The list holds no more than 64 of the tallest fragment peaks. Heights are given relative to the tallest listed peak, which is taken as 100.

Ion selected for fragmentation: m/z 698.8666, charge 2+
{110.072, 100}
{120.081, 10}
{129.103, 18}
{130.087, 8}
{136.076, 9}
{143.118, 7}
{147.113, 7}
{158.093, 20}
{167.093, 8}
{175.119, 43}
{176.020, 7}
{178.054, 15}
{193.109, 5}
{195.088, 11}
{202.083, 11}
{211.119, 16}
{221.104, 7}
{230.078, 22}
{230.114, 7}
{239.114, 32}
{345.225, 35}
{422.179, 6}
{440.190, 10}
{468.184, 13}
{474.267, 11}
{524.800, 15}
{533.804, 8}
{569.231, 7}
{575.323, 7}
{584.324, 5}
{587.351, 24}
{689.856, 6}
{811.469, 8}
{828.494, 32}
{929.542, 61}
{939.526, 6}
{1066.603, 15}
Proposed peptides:
  [Carbamidomethyl]-GDTHTQILEGLR (moderate, 70%)
Precursor neutral mass: 1395.719 Da
Explained peaks:
  110.072 Imm-H
  158.093 y1-NH3
  175.119 y1
  202.083 a2
  211.119 int(TH-CO)
  221.104 int(TH-H2O)
  230.078 b2
  230.114 int(TQ)
  239.114 int(TH)
  345.225 y3
  440.190 a4
  468.184 b4
  474.267 y4
  524.800 y9-H2O^2+
  533.804 y9^2+
  569.231 b5
  575.323 y10-H2O^2+
  584.324 y10^2+
  587.351 y5
  689.856 p-H2O^2+
  811.469 y7-NH3
  828.494 y7
  929.542 y8
  1066.603 y9

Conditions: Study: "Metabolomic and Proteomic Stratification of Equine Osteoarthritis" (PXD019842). The specimen is from Equus caballus. Proteins were cut into peptides with trypsin. Tandem mass spectra were obtained on Q Exactive.